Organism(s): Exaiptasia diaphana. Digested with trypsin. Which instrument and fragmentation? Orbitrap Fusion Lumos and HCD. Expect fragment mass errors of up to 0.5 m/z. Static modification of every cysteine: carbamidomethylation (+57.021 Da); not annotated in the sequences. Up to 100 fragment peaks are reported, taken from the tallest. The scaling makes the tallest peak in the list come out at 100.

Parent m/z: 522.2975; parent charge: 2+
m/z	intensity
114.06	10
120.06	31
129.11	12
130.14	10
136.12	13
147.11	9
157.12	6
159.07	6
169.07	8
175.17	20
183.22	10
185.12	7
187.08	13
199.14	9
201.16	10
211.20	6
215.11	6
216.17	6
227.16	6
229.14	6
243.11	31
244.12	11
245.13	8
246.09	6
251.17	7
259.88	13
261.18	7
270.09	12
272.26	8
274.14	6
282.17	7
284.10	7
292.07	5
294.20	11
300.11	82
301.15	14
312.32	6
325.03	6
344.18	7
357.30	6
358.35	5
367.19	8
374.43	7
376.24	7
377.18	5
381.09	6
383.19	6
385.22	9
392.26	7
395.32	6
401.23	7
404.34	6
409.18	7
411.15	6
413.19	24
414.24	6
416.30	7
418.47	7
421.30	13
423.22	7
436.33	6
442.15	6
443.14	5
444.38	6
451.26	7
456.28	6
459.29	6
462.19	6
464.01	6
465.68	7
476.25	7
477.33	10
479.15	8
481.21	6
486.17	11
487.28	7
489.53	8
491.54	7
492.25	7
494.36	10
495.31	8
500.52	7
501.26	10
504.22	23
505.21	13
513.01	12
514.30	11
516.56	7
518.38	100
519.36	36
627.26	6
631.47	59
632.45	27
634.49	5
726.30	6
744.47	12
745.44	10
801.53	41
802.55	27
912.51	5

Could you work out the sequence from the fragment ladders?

At charge 2+, a precursor m/z of 522.2975 gives a neutral mass of 1042.580 Da.

y ladder (C-terminus first), start = water + proton (19.018):
y1 175.17: +156.15 = R
y2 274.14: +98.97 = V
y3 421.30: +147.16 = F
y4 518.38: +97.08 = P
y5 631.47: +113.09 = L/I
y6 744.47: +113.00 = L/I
y7 801.53: +57.06 = G
Difference between MH+ and the last y ion: 242.06 = perhaps E + L/I, or K/Q + N (order unknown)

Reading from the N-terminal end, the b series starts at a proton (1.007):
b1 114.06: +113.05 = a mass that would fit L/I
b2 243.11: +129.05 = E
b3 300.11: +57.00 = G
b4 413.19: +113.08 = L/I

Result: [113.05]EGLLPFVR, incomplete where a mass is shown. Leu and Ile weigh the same, so both are written L.

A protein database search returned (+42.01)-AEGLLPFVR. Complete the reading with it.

Gap 113.05 -> (+42.01)-A (113.048)
Whole peptide: calculated 1042.581 Da, measured 1042.580.

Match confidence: very strong
Ions assigned: y4 = 518.38 | b3 = 300.11 | y5 = 631.47 | y7 = 801.53 | y4 isotope = 519.36 | immonium F = 120.06 | b2 = 243.11 | y5 isotope = 632.45 | y7 isotope = 802.55 | b4 = 413.19 | y1 = 175.17 | y3 = 421.30 | y4++ = 259.88 | y6 = 744.47 | y4-NH3 = 501.26 | b1 = 114.06 | a4 = 385.22 | b3-H2O = 282.17 | y1-H2O = 157.12 | b4 isotope = 414.24 | a2 = 215.11 | y2 = 274.14